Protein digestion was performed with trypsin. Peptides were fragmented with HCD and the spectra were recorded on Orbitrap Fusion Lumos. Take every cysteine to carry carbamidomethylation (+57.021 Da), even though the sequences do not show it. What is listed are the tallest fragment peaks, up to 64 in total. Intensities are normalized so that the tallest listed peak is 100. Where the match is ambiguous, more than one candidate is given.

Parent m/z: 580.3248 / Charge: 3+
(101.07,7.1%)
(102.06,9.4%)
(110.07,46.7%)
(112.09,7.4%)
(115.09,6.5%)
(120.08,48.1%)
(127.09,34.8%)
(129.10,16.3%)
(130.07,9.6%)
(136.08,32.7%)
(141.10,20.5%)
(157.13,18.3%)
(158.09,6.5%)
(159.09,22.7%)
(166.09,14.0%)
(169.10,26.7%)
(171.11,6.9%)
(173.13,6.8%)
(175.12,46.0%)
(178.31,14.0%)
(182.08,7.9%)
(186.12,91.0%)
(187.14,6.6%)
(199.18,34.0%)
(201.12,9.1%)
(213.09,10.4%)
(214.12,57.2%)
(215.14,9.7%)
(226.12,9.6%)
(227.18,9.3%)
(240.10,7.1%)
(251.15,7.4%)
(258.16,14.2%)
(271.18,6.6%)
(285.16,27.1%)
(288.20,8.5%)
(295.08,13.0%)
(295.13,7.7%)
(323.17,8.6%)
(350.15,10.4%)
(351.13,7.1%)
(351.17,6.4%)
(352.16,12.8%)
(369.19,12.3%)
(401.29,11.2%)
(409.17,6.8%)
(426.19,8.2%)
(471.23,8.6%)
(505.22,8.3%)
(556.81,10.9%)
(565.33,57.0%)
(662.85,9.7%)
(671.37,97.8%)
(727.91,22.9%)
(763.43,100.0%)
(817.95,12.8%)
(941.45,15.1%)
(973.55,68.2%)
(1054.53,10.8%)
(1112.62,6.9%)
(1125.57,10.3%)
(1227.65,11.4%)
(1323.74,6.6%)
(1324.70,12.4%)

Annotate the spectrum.
175.12 (y1 +R), 288.20 (y2 +I), 401.29 (y3 +L), 973.55 (y8), 565.33 (y9++ +R), 671.37 (y11++ +PD), 727.91 (y12++ +I), 763.43 (y13++ +A), 214.12 (b2 +NV), 285.16 (b3 +A), 158.09 (y1-NH3), 271.18 (y2-NH3), 1112.62 (y9-NH3), 556.81 (y9-NH3++), 1227.65 (y10-NH3), 1324.70 (y11-NH3), 662.85 (y11-NH3++), 186.12 (a2), 141.10 (internal PA-CO), 169.10 (internal PA), 171.11 (internal VA), 199.18 (internal LI-CO), 213.09 (internal PD), 227.18 (internal LI), 369.19 (internal PDR), 101.07 (immonium Q), 102.06 (immonium E), 112.09 (immonium R-NH3), 120.08 (immonium F)

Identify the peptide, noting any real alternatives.
NVAIPDRPAFQELIR
Assignment confidence: 99%

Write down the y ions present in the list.
y1, y2, y3, y8, y9, y11, y12 and y13.

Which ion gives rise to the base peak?
You are looking at y13++ at m/z 763.43, which corresponds to the last 13 residues (AIPDRPAFQELIR), charge 2+.

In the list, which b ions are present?
b2 and b3.

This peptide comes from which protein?
Tyrosinase copper-binding domain-containing protein (O3P69_004988, A0AAW0UDF1), residues 537 to 551 (not unique: other genes encoding it, 1).